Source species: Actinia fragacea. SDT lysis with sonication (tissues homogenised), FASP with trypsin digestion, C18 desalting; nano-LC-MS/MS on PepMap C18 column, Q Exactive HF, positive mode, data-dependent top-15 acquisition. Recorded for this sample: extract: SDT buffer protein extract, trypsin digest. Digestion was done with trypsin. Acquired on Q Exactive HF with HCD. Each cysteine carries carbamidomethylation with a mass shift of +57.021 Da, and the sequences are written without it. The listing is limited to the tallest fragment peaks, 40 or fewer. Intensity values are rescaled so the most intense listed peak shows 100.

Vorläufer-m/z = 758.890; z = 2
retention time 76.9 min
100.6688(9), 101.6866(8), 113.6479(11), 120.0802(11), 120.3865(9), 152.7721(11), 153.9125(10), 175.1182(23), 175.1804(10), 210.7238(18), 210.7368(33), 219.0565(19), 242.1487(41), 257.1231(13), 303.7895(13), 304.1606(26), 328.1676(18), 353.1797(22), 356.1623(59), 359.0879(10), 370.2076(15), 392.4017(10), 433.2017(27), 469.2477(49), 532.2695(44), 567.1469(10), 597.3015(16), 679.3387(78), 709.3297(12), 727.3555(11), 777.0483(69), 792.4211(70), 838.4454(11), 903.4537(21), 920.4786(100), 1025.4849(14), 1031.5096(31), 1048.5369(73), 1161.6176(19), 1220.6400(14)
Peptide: (-17.03)-QMILQQLFVEER (strong)
Modified residues: cyclisation to pyroglutamate on the N-terminus
Calculated monoisotopic mass: 1515.7756 Da
Bond coverage: 9 of 11
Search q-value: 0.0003
Stretches of unproven order: Q1-I3
Ion assignments: y7 (920.4786) | y5 (679.3387) | y8 (1048.5369) | y6 (792.4211) | b3 (356.1623) | b4 (469.2477) | y4 (532.2695) | internal LQ (242.1487) | y8-NH3 (1031.5096) | y3 (433.2017) | y2 (304.1606) | y1 (175.1182) | y7-NH3 (903.4537) | y9 (1161.6176) | a3 (328.1676) | b5 (597.3015) | internal LQQ (370.2076) | internal QQ (257.1231) | b7 (838.4454) | Imm-F (120.0802)